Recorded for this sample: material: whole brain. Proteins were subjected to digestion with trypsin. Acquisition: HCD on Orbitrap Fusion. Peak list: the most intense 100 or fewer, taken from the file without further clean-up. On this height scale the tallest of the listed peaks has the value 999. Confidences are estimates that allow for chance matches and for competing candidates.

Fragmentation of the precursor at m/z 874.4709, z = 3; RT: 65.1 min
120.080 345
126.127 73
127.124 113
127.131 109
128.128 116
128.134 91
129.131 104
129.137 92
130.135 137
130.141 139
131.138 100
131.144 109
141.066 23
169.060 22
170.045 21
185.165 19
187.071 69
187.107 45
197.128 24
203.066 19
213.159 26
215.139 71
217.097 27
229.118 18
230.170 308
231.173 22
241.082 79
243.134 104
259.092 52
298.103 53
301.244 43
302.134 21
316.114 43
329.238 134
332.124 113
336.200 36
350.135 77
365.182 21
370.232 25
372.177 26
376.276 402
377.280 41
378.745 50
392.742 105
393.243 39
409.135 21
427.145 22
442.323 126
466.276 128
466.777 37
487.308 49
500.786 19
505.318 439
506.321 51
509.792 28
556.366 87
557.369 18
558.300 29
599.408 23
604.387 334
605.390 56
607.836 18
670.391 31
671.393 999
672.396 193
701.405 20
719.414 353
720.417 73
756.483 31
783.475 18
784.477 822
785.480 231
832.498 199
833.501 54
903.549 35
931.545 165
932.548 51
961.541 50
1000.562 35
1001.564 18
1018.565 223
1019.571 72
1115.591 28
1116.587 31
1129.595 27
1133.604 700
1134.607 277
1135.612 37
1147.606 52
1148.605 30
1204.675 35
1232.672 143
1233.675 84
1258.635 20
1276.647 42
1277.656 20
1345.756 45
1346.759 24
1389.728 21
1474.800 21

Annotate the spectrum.
376.276 is y1 +K[+229.1629]; 505.318 is y2 +E; 604.387 is y3 +V; 719.414 is y4 +D; 832.498 is y5 +L; 961.541 is y6 +E; 1147.606 is y8 +EG; 1276.647 is y9 +E; 1389.728 is y10 +L; 329.238 is b1 +[+229.1629]-V; 442.323 is b2 +I; 556.366 is b3 +N; 671.393 is b4 +D; 784.477 is b5 +I; 931.545 is b6 +F; 1133.604 is b8 +SD; 1232.672 is b9 +V; 1345.756 is b10 +L; 1474.800 is b11 +E; 487.308 is y2-H2O; 701.405 is y4-H2O; 1129.595 is y8-H2O; 1258.635 is y9-H2O; 1000.562 is b7-H2O; 1115.591 is b8-H2O; 1116.587 is b8-NH3; 301.244 is a1; 756.483 is a5; 903.549 is a6; 1204.675 is a9; 169.060 is internal-EG-H2O; 185.165 is internal-VL-CO; 187.071 is internal-EG; 203.066 is internal-SD; 213.159 is internal-VL; 215.139 is internal-LE-CO; 229.118 is internal-DI; 241.082 is internal-EE-H2O; 243.134 is internal-LE; 259.092 is internal-EE; 298.103 is internal-EEG-H2O; 302.134 is internal-SDV; 316.114 is internal-EEG; 332.124 is internal-FSD-H2O; 350.135 is internal-FSD; 372.177 is internal-LEE; 120.080 is imm. F; 230.170 is whole tag; 126.127 is reporter; 127.124 is reporter; 127.131 is reporter; 128.128 is reporter; 128.134 is reporter; 129.131 is reporter; 129.137 is reporter; 130.135 is reporter; 130.141 is reporter; 131.138 is reporter; 131.144 is reporter; 231.173 is whole tag 13C; 377.280 is y1 13C; 506.321 is y2 13C; 557.369 is b3 13C; 605.390 is y3 13C; 672.396 is b4 13C; 720.417 is y4 13C; 785.480 is b5 13C; 833.501 is y5 13C; 932.548 is b6 13C; 1001.564 is b7-H2O 13C; 1134.607 is b8 13C; 1135.612 is b8 13C2; 1148.605 is y8 13C; 1233.675 is b9 13C; 1277.656 is y9 13C; 1346.759 is b10 13C

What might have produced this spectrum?
[+229.1629]-VINDIFSDVLEEGELDVEK[+229.1629]
Estimated confidence: very high, 99%